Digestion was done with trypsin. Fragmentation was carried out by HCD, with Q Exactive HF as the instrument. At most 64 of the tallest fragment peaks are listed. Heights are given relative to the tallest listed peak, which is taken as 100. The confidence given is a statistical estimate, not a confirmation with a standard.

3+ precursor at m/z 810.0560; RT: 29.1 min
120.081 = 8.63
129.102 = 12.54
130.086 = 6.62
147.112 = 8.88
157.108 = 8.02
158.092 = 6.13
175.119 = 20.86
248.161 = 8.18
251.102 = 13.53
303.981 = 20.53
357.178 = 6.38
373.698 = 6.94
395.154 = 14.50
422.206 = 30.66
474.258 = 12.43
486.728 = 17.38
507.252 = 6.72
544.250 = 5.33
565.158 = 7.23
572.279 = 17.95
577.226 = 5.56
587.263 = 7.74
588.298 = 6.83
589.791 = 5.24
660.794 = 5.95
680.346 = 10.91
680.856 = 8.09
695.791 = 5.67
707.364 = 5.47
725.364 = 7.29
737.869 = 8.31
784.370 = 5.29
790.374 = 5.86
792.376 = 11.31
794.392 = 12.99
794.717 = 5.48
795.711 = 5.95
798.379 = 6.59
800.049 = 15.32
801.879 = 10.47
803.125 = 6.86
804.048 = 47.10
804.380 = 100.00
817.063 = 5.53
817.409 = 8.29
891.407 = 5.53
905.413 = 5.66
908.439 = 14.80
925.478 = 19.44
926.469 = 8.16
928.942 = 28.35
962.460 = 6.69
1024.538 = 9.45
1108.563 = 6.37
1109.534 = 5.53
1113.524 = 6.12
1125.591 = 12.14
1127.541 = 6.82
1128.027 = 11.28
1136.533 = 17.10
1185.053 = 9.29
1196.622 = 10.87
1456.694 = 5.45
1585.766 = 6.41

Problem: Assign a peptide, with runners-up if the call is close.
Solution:
  RGVSGDRDENSFSLNSSISSSAR	firm

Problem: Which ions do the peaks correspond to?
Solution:
imm(F) 120.081
y1-H2O 157.108
y1-NH3 158.092
y1 175.119
b8^2 422.206
b9^2 486.728
y5 507.252
b6 572.279
b11^2 587.263
b12^2 660.794
b13-NH3^2 695.791
y7 707.364
y15-H2O^2 784.370
y8 794.392
precursor-H2O^3 804.048
precursor-NH3^3 804.380
y9-NH3 891.407
y9 908.439
y17^2 928.942
y11 1108.563
b22^2 1127.541
y22-NH3^2 1128.027
y22^2 1136.533
y14 1456.694
y15 1585.766

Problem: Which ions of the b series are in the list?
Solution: b6, b8, b9, b11, b12 and b22.